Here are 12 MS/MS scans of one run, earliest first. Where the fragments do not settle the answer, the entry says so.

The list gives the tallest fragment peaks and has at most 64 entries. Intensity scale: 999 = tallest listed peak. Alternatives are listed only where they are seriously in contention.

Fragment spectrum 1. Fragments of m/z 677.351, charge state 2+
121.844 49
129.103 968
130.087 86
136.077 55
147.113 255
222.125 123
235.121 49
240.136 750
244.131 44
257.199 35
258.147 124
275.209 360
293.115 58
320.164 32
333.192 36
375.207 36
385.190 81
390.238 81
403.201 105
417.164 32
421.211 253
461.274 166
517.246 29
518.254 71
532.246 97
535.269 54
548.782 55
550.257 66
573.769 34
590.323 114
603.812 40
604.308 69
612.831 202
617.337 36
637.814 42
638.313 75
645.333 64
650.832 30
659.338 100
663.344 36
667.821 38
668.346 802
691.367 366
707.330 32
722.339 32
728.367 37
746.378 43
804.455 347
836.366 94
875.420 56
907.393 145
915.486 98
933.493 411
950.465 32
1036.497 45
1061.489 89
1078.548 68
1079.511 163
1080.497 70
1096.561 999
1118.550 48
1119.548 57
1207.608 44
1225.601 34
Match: KEYVDEAITASK (confidence 35%)
Peak annotations: 147.11 y1; 933.49 y9; 1096.56 y10; 548.78 y10(2+); 1225.60 y11; 258.15 b2; 421.21 b3; 129.10 y1-H2O; 130.09 y1-NH3; 915.49 y9-H2O; 1078.55 y10-H2O; 240.14 b2-H2O; 403.20 b3-H2O; 668.35 p-H2O(2+); 293.12 int(EY); 136.08 Y immonium

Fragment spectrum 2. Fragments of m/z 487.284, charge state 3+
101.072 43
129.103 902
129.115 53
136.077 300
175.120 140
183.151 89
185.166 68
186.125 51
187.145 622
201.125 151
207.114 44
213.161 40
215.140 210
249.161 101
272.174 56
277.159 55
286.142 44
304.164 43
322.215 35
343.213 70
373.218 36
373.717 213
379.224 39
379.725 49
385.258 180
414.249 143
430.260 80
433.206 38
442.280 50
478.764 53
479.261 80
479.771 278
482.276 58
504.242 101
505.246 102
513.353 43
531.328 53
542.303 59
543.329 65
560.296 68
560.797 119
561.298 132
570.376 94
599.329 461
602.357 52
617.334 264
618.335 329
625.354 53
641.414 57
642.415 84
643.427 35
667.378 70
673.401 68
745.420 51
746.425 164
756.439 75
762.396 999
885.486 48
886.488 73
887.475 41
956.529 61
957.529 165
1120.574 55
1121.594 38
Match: KVLYAEDAGKPLR (confidence 90%)
Peak annotations: 175.12 y1; 385.26 y3; 513.35 y4; 570.38 y5; 641.41 y6; 756.44 y7; 885.49 y8; 956.53 y9; 478.76 y9(2+); 560.30 y10(2+); 129.12 R immonium; 136.08 Y immonium

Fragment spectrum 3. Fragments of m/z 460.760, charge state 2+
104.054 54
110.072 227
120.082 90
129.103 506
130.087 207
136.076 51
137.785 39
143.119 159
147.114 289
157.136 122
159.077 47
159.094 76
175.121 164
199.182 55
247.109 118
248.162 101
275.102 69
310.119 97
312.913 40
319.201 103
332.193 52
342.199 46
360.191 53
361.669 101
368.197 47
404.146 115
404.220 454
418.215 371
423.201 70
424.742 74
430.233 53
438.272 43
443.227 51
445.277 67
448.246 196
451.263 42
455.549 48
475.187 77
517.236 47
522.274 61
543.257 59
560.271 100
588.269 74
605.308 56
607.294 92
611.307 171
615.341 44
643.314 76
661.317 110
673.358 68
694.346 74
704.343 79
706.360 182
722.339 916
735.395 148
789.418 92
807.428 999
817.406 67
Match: LLT(-h2o)YEATK (confidence 90%)
Peak annotations: 147.11 y1; 248.16 y2; 319.20 y3; 448.25 y4; 611.31 y5; 694.35 y6; 807.43 y7; 404.22 y7(2+); 673.36 b6; 129.10 y1-H2O; 130.09 y1-NH3; 430.23 y4-H2O; 789.42 y7-H2O; 199.18 a2; 136.08 Y immonium

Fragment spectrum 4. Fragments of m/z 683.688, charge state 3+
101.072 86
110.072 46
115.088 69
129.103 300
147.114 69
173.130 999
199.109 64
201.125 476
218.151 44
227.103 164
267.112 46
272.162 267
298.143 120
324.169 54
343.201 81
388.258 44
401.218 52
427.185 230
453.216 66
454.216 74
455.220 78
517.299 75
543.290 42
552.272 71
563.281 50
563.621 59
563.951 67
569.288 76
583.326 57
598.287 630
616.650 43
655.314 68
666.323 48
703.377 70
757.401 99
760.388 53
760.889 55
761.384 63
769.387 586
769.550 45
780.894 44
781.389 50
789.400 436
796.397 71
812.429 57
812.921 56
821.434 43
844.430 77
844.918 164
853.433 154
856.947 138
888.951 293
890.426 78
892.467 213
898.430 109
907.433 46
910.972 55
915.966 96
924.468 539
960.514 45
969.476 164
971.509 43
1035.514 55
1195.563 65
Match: SLAAQGDELKKM(ox)QDELQK at M+1 (confidence 99%)
Peak annotations: 147.11 y1; 388.26 y3; 517.30 y4; 760.39 y6; 907.43 y7; 454.22 y7(2+); 1035.51 y8; 703.38 y11(2+); 760.89 y12(2+); 789.40 y13(2+); 853.43 y14(2+); 888.95 y15(2+); 924.47 y16(2+); 616.65 y16(3+); 201.13 b2; 272.16 b3; 343.20 b4; 129.10 y1-H2O; 757.40 y13-CH4SO(2+); 780.89 y13-NH3(2+); 821.43 y14-CH4SO(2+); 844.43 y14-H2O(2+); 844.92 y14-NH3(2+); 856.95 y15-CH4SO(2+); 892.47 y16-CH4SO(2+); 173.13 a2; 101.07 Q immonium; 781.39 y13-NH3(2+) isotope

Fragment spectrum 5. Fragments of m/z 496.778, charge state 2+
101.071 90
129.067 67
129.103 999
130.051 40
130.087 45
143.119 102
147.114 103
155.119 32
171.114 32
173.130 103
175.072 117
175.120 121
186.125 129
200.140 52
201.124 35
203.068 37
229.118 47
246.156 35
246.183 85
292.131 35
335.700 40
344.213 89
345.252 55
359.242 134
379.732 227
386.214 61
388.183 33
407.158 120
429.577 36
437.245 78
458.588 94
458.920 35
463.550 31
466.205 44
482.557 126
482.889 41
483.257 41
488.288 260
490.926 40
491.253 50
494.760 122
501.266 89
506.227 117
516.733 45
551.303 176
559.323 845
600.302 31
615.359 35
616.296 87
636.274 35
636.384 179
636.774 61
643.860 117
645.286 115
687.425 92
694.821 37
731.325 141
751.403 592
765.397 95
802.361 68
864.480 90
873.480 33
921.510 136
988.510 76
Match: AGIDYQVVK (confidence 99%)
Peak annotations: 147.11 y1; 246.18 y2; 345.25 y3; 751.40 y6; 864.48 y7; 921.51 y8; 129.07 b2; 129.10 y1-H2O; 130.09 y1-NH3; 101.07 a2

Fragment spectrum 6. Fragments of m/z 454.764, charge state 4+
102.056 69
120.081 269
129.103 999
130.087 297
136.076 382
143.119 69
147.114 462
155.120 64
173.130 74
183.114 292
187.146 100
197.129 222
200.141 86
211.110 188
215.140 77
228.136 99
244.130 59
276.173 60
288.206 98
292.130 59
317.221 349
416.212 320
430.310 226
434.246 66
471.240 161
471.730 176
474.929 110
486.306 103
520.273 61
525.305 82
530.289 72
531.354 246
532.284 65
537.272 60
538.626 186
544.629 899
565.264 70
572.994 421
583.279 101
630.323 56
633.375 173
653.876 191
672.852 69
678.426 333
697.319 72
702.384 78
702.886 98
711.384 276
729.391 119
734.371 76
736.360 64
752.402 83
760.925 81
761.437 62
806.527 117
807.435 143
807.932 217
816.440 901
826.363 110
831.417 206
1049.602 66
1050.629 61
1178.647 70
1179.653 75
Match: VLT(-h2o)VDKENEKFTLGIK (confidence 65%) or VLTVD(-h2o)KENEKFTLGIK (confidence 20%)
These differ only in where the modification sits.
Peak annotations (best match): 147.11 y1; 317.22 y3; 430.31 y4; 531.35 y5; 678.43 y6; 806.53 y7; 1049.60 y9; 525.31 y9(2+); 1178.65 y10; 653.88 y11(2+); 711.38 y12(2+); 760.93 y13(2+); 572.99 y15(3+); 129.10 y1-H2O; 130.09 y1-NH3; 702.38 y12-H2O(2+); 702.89 y12-NH3(2+); 752.40 y13-NH3(2+); 102.06 E immonium; 120.08 F immonium; 1179.65 y10 isotope

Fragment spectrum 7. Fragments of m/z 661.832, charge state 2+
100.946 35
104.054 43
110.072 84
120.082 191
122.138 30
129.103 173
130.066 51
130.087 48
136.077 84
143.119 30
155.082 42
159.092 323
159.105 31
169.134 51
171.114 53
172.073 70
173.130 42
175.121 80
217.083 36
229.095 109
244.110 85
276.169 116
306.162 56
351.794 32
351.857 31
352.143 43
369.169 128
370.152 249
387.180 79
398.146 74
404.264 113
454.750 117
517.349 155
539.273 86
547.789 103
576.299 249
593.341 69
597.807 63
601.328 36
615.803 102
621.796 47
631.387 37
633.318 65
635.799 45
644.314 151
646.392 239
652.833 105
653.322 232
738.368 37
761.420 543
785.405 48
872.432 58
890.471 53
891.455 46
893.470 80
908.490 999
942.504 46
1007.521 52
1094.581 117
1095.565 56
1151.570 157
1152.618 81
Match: GNGWFDELKTR (confidence 99%)
Peak annotations: 175.12 y1; 276.17 y2; 404.26 y3; 517.35 y4; 646.39 y5; 761.42 y6; 908.49 y7; 454.75 y7(2+); 547.79 y8(2+); 576.30 y9(2+); 633.32 y10(2+); 172.07 b2; 229.10 b3; 890.47 y7-H2O; 891.46 y7-NH3; 539.27 y8-NH3(2+); 398.15 b4-NH3; 652.83 p-H2O(2+); 653.32 p-NH3(2+); 244.11 int(GW); 120.08 F immonium; 159.09 W immonium

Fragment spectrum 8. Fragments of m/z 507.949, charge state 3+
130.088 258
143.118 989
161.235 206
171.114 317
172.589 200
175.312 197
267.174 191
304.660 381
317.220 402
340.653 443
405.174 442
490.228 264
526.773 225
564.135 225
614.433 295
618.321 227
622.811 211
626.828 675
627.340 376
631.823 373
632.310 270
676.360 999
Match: GIVTVGDEVAIIGIK + a calcium ion in place of two protons (+37.947 Da) (site open) (confidence 40%)
Peak annotations: 317.22 y3; 614.43 y6; 526.77 y10(2+); 626.83 y12(2+); 676.36 y13(2+); 171.11 b2; 130.09 y1-NH3; 618.32 y12-NH3(2+); 143.12 a2

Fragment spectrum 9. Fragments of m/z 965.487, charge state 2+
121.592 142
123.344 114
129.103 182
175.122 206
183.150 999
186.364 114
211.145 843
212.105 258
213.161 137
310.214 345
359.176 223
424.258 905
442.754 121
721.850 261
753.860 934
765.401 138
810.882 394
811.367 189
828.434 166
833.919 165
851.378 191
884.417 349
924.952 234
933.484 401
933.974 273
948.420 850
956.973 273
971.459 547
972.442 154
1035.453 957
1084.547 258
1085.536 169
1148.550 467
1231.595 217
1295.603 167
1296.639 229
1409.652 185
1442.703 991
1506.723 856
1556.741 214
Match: PIVNPNFISPHNFM(ox)MR (confidence 50%) or PIVNPNFISPHNFMM(ox)R (confidence 40%) or PIVNPNFISPH(ox)NFMMR (confidence 10%)
These differ only in where the modification sits.
Peak annotations (best match): 175.12 y1; 851.38 y6; 948.42 y7; 1035.45 y8; 1148.55 y9; 1295.60 y10; 1409.65 y11; 1506.72 y12; 753.86 y12(2+); 810.88 y13(2+); 211.15 b2; 310.21 b3; 424.26 b4; 971.46 y8-CH4SO; 1084.55 y9-CH4SO; 1442.70 y12-CH4SO; 765.40 b7-NH3; 183.15 a2; 933.48 p-CH4SO(2+); 956.97 p-NH3(2+); 212.11 int(NP); 213.16 int(IV); 359.18 int(PNF)

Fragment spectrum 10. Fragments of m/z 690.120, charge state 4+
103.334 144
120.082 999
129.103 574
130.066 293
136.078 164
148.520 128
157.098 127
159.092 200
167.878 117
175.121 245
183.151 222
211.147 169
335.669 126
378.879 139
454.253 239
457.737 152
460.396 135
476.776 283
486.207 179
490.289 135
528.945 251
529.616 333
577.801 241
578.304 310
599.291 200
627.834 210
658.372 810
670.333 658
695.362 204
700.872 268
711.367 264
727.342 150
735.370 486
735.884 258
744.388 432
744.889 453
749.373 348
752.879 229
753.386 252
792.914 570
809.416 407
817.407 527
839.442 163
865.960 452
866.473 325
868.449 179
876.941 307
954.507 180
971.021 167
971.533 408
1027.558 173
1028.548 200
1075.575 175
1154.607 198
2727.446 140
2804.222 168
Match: HSNFIAFPILLDGEKTNTTPALW(ox)R (confidence 35%)
Peak annotations: 175.12 y1; 658.37 y5; 695.36 y12(2+); 752.88 y13(2+); 809.42 y14(2+); 865.96 y15(2+); 971.02 y17(2+); 486.21 b4; 599.29 b5; 670.33 b6; 335.67 b6(2+); 817.41 b7; 457.74 b8(2+); 120.08 F immonium; 159.09 W immonium; 753.39 y13(2+) isotope

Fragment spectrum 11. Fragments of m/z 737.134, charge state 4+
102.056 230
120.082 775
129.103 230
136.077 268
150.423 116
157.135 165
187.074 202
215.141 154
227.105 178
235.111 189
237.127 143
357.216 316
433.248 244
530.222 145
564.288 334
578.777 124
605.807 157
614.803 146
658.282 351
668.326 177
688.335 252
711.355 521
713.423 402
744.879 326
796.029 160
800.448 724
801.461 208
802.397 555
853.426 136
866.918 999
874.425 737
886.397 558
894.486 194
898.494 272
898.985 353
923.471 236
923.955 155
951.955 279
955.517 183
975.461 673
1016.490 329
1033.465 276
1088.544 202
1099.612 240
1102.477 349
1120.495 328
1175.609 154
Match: GRFEMAHQGTIFLDEIGELSPELQVK at M+1 (confidence 90%)
Peak annotations: 713.42 y6; 357.22 y6(2+); 800.45 y7; 1099.61 y10; 614.80 b11(2+); 688.34 b12(2+); 744.88 b13(2+); 802.40 b14(2+); 866.92 b15(2+); 951.96 b17(2+); 1016.49 b18(2+); 129.10 y1-H2O; 102.06 E immonium; 120.08 F immonium

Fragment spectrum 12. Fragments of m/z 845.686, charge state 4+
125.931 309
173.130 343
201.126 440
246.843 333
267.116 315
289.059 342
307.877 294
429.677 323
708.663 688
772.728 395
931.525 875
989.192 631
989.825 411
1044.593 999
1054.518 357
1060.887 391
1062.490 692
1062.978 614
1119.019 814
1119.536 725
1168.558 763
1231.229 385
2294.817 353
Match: SLTIDKTAVDPNDVEMLQDLVLSAVNDGIKK with a calcium ion in place of two protons (+37.947 Da); the site is not settled (confidence 40%)
Peak annotations: 931.53 y9; 1044.59 y10; 201.13 b2; 1062.49 b19(2+); 1119.02 b20(2+); 1168.56 b21(2+); 1054.52 y19-NH3(2+); 173.13 a2

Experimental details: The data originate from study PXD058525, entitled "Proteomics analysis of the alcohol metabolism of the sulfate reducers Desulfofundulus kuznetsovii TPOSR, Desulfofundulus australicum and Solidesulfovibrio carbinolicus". Label-free proteomics of sulfate-reducing bacteria grown on different alcohols as electron donors, with lactate as a non-alcohol control, to identify the alcohol dehydrogenases and aldehyde oxidoreductases used. Desulfofundulus kuznetsovii TPOSR was grown on methanol, ethanol, propanediols, butanol, pentanol and heptanol, with and without cobalt and vitamin B12. Desulfofundulus australicum and Solidesulfovibrio carbinolicus were grown on methanol, ethanol and lactate, in biological triplicates. The sample: material: cells; genotype: wild type; treatment: electron donor: ethanol; dose: 20 mM; medium: sulfate basal medium with cobalt and vitamin B12; time: mid-exponential phase. Digestion was done with trypsin. Spectra were recorded on Orbitrap Exploris 480 using HCD fragmentation.